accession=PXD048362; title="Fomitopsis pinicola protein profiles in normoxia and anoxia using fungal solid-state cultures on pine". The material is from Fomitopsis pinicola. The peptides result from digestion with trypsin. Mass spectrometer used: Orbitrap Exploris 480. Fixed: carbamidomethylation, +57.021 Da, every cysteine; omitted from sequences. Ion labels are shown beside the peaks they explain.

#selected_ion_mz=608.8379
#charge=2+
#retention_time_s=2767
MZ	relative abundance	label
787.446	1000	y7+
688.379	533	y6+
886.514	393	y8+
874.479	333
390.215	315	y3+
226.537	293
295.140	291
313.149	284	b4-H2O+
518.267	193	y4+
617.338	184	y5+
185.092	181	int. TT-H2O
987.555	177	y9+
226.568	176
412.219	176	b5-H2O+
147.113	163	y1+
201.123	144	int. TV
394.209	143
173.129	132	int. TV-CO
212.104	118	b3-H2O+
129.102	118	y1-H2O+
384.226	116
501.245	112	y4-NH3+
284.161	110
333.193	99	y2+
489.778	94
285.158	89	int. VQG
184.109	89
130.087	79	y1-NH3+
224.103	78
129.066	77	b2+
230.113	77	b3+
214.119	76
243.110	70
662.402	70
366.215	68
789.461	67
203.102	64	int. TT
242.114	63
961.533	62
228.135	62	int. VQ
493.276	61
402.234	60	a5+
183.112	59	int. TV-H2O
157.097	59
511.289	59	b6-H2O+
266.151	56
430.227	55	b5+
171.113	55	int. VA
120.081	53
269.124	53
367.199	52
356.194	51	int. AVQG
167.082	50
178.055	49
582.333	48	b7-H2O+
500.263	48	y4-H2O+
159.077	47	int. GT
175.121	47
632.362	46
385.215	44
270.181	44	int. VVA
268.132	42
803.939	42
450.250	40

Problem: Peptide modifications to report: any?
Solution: No, none.

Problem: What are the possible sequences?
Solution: AGTTVVAVQGWK (99%)

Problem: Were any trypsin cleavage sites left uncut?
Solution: No missed sites.